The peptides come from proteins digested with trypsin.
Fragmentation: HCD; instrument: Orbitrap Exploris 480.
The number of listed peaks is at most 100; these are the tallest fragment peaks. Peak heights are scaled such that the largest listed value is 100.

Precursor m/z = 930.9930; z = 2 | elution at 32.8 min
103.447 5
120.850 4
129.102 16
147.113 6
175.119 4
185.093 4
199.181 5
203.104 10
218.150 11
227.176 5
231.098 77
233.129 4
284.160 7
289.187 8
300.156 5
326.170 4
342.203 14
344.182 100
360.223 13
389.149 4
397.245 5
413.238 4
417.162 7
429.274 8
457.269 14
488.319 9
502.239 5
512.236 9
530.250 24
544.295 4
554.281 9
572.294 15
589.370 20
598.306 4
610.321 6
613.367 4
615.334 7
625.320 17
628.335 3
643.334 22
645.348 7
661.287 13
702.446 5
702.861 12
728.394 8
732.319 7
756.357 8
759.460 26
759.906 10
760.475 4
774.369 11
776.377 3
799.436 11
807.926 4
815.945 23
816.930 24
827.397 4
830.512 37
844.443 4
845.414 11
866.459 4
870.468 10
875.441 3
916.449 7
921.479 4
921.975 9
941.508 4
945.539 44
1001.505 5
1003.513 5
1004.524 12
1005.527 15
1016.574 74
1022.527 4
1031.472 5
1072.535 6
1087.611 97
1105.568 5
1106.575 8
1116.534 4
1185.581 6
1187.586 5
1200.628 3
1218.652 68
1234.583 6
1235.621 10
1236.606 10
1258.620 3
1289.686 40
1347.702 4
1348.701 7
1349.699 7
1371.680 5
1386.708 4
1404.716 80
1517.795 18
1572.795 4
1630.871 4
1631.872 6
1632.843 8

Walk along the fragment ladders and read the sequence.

Precursor (2+) at m/z 930.9930: neutral mass 1859.971 Da.

y series from the C-terminal end, starting value H2O + H+ (19.018):
y1 147.113: +128.095 = K
y2 218.150: +71.037 = A
y3 289.187: +71.037 = A
y4 360.223: +71.036 = A
y5 488.319: +128.096 = K
y6 589.370: +101.051 = T
y7 702.446: +113.076 = L/I
y(n) 830.512: +128.066 = perhaps Q, or A + G (order unknown)
y(n) 945.539: +115.027 = D
y(n) 1016.574: +71.035 = A
y(n) 1087.611: +71.037 = A
y(n) 1218.652: +131.041 = M
y(n) 1289.686: +71.034 = A
y(n) 1404.716: +115.030 = D
y(n) 1517.795: +113.079 = L/I
y(n) 1630.871: +113.076 = L/I
MH+ - last y ion: 230.11 = perhaps E + T, or M + V (order unknown)

For the b series, read from the N-terminus and start from a proton (1.007):
b2 231.098: +230.091 = perhaps E + T, or M + V (order unknown)
b3 344.182: +113.084 = L/I
b4 457.269: +113.087 = L/I
b5 572.294: +115.025 = D
b6 643.334: +71.040 = A
b7 774.369: +131.035 = M
b8 845.414: +71.045 = A
b9 916.449: +71.035 = A
b10 1031.472: +115.023 = D
b(n) 1572.795: +541.323 = a stretch that the mass alone does not identify
The last b ion falls 270.17 short of MH+ minus water, which corresponds to a stretch that the mass alone does not identify

Reading, N- to C-terminus: [230.091]LLDAMAAD[128.066]LTKAAAK (unresolved stretches are given as masses). L stands for leucine or isoleucine, which have the same mass.

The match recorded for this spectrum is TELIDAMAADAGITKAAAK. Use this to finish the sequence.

- TE: calculated 230.090, observed 230.091
- AG: calculated 128.059, observed 128.066
Its calculated mass is 1859.966 Da, and the precursor gives 1859.971.

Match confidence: 99%
Matched peaks:
y1 147.11
y2 218.15
y3 289.19
y4 360.22
y5 488.32
y6 589.37
y7 702.45
y9 830.51
y10 945.54
y11 1016.57
y12 1087.61
y13 1218.65
y14 1289.69
y14^2+ 645.35
y15 1404.72
y15^2+ 702.86
y16 1517.80
y17 1630.87
y17^2+ 815.95
b2 231.10
b3 344.18
b4 457.27
b5 572.29
b6 643.33
b7 774.37
b8 845.41
b9 916.45
b10 1031.47
b16 1572.80
y1-H2O 129.10
y13-H2O 1200.63
y15-H2O 1386.71
b3-H2O 326.17
b5-H2O 554.28
b6-H2O 625.32
b7-H2O 756.36
b8-H2O 827.40
a2 203.10
a4 429.27
a5 544.30
a6 615.33
precursor-H2O^2+ 921.98
LI-CO internal 199.18
LI internal 227.18
IDA internal 300.16
LID internal 342.20
DAMA internal 389.15
LIDA internal 413.24
y17 isotope 1631.87